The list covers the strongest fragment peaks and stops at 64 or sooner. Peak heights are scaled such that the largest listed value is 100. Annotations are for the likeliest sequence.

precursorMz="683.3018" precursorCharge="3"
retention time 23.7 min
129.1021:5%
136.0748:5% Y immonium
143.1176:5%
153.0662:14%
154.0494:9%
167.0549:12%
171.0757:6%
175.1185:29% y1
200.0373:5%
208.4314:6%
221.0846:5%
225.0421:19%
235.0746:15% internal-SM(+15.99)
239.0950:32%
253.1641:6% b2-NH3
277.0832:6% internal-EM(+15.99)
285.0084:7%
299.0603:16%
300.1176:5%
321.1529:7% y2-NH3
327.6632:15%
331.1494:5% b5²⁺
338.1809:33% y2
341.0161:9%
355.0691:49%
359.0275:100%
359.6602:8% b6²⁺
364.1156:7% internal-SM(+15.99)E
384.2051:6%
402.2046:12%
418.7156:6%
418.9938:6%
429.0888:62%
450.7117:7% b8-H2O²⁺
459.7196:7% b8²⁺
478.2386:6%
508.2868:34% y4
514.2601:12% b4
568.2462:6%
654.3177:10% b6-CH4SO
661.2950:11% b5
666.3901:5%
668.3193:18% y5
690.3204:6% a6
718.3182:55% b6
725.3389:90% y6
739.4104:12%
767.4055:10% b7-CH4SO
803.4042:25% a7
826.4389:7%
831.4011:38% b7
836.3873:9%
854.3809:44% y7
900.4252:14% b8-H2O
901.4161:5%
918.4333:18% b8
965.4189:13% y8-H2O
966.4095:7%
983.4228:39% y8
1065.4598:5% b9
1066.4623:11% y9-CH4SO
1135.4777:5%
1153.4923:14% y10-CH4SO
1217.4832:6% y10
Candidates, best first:
1. IRDEM(+15.99)GLSM(+15.99)EEGC(+57.02)GIYR (prob. 0.99)
Mods: oxidation on M5, oxidation on M9 and carbamidomethylation on C13 | Chemical formula: C82H134N24O31S3 | Precursor neutral mass: 2046.884 Da | Order not fixed by the main ion series: I1-E4, G14-I15

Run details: Peptides were generated by digestion with trypsin. Precursors were fragmented using HCD; instrument: Q Exactive.